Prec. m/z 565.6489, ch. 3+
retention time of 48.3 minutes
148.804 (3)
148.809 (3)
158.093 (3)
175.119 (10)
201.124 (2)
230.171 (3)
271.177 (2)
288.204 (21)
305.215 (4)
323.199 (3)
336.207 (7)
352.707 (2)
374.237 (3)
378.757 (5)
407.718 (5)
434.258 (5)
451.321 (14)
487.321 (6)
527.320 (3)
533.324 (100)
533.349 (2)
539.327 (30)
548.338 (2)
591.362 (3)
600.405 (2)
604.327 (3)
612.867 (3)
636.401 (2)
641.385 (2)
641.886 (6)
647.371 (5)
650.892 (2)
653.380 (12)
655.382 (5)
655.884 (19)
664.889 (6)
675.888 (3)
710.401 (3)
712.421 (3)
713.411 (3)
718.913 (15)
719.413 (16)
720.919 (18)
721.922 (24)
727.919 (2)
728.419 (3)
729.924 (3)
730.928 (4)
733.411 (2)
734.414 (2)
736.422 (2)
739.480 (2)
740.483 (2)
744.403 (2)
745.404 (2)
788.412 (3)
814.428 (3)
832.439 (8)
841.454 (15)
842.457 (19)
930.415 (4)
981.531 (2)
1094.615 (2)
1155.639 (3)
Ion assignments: 175.119 y1 | 288.204 y2 | 744.403 y7 | 841.454 y8 | 604.327 b8^2 | 158.093 y1-NH3 | 271.177 y2-NH3 | 487.321 b2-H3PO4 | 600.405 b3-H3PO4 | 378.757 b4-H3PO4^2 | 655.382 b10-H3PO4^2 | 305.215 cleaved tag
Plausible peptides:
  [TMTpro]-S[Phospho]LLRPGQAAELR: 99%
PTMs: a TMTpro tag on the N-terminus and phosphorylation on S1
Elemental formula: C64[13C]7H125N20[15N]2O23P
Precursor error: +2.8 ppm
Share of listed intensity explained: 16%
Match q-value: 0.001
Neutral mass: 1693.925 Da

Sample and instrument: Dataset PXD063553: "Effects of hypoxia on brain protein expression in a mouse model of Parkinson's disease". Taxonomy: Mus musculus. Recorded for this sample: strain: C57BL/6J; material: substantia nigra; extract: phosphopeptide enrichment (Fe-NTA); method: TMTpro multiplex, Orbitrap LC-MS/MS; mixed conditions: alpha-synuclein monomer or preformed fibril injection, normoxia (21% oxygen) or hypoxia (11% oxygen). Digestion: trypsin. Tandem mass spectra were obtained by HCD.